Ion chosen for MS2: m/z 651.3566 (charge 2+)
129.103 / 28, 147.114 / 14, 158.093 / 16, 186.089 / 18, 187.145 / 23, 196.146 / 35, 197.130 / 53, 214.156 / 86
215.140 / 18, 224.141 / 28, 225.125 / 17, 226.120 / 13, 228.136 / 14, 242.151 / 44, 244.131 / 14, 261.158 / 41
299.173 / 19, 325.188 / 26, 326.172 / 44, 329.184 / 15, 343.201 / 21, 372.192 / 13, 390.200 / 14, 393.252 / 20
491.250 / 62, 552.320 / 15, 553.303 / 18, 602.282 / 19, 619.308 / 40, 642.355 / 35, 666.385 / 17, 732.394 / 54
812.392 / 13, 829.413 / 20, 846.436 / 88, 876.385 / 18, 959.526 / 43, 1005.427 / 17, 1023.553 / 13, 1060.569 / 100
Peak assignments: y1+ at 147.114, y2+ at 261.158, y3+ at 390.200, y4+ at 491.250, y5+ at 619.308, y6+ at 732.394, y7+ at 846.436, y8+ at 959.526, y9+ at 1060.569, b2+ at 242.151, b3+ at 343.201, y1-H2O+ at 129.103, y2-NH3+ at 244.131, y3-H2O+ at 372.192, y5-NH3+ at 602.282, y7-NH3+ at 829.413, b2-H2O+ at 224.141, b2-NH3+ at 225.125, b3-H2O+ at 325.188, b3-NH3+ at 326.172, b5-H2O+ at 552.320, b5-NH3+ at 553.303, b6-NH3+ at 666.385, b9-H2O+ at 1023.553, a2+ at 214.156, prec-H2O++ at 642.355, int. LT-CO at 187.145, int. LT-H2O at 197.130, int. LT at 215.140, int. LN at 228.136, int. TLN at 329.184
Candidate: QLTLNLQTENK, probability 0.99
Mods: none; Chemical formula: C55H96N16O20; Calculated mass: 1300.6987 Da; Precursor neutral mass: 1300.699 Da; Order not fixed by the main ion series: Q1-L2

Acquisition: Biological source: Homo sapiens. The peptide ions were fragmented by HCD.